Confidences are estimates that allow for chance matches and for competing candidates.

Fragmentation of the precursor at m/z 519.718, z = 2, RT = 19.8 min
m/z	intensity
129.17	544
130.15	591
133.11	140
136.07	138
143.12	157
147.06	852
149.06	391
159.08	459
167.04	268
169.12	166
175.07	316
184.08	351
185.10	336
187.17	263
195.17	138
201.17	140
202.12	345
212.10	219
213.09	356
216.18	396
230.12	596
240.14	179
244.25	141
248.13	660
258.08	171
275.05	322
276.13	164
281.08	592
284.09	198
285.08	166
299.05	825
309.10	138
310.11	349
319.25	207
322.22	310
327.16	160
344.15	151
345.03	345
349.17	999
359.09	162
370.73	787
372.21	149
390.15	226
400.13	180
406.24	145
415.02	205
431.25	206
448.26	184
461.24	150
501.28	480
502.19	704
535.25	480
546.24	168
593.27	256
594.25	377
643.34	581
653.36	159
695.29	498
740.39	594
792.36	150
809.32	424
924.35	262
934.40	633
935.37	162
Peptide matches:
* NDNC[Carbamidomethyl]WTTK (confidence 99%)
Modified residues: carbamidomethylation on C4; Share of listed intensity explained: 31%; Taxon: Homo sapiens
Assigned peaks:
- y1-H2O, 129.17
- y1, 147.06
- W immonium, 159.08
- a2, 202.12
- b2-H2O, 212.10
- b2, 230.12
- y2, 248.13
- b3-NH3, 327.16
- b3, 344.15
- y3, 349.17
- y4, 535.25
- y5, 695.29
- y6, 809.32
- y7, 924.35

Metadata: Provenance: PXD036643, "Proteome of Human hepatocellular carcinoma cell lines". The sample is from Homo sapiens. The sample: run type: fraction series; strain: HCCLM3; material: cultured cells; health: hepatocellular carcinoma; medium: DMEM with 10% fetal bovine serum; extract: whole-cell lysate tryptic peptides, high-pH reversed-phase fractionated; fraction: 1. The digest was prepared with trypsin. Fragmentation by HCD; spectra measured on Q Exactive HF. MS2 resolution: low (0.5 m/z tolerance).